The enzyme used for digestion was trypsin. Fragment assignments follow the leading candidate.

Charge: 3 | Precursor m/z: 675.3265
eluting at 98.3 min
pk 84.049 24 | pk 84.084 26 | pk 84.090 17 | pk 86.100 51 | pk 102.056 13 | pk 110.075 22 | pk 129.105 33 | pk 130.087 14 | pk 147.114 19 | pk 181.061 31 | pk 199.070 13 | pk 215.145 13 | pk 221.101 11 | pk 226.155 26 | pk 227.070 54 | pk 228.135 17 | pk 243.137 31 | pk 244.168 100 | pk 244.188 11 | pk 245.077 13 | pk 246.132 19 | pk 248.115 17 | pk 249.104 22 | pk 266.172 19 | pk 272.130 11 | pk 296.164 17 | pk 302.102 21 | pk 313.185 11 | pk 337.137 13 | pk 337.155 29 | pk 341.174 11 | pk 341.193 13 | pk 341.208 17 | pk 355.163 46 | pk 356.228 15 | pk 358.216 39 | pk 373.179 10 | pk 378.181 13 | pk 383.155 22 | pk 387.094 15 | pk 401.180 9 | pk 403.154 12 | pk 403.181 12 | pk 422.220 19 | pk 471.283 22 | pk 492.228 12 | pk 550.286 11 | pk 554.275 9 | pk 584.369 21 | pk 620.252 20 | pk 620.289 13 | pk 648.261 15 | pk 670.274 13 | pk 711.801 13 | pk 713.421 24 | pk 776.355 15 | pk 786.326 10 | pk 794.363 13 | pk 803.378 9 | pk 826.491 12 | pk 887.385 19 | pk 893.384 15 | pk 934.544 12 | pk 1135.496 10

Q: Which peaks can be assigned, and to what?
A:
147.114 y1
244.168 y2
471.283 y4
584.369 y5
713.421 y6
826.491 y7
245.077 b2
302.102 b3
130.087 y1-NH3
226.155 y2-H2O
227.070 b2-H2O
383.155 b4-H2O
648.261 b6-H2O
776.355 b7-H2O
711.801 b12-H2O++
102.056 a1

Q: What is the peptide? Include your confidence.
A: EDGVQHKEDC(+57.02)LEIINPK
P(correct): 99%

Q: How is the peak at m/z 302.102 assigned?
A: That peak, m/z 302.102, is b3: the first 3 residues (EDG), charge 1+.

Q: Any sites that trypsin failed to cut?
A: Cleavage was missed after K7, for a total of 1.

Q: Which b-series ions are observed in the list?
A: b2 and b3.

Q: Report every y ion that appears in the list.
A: y1, y2, y4, y5, y6 and y7.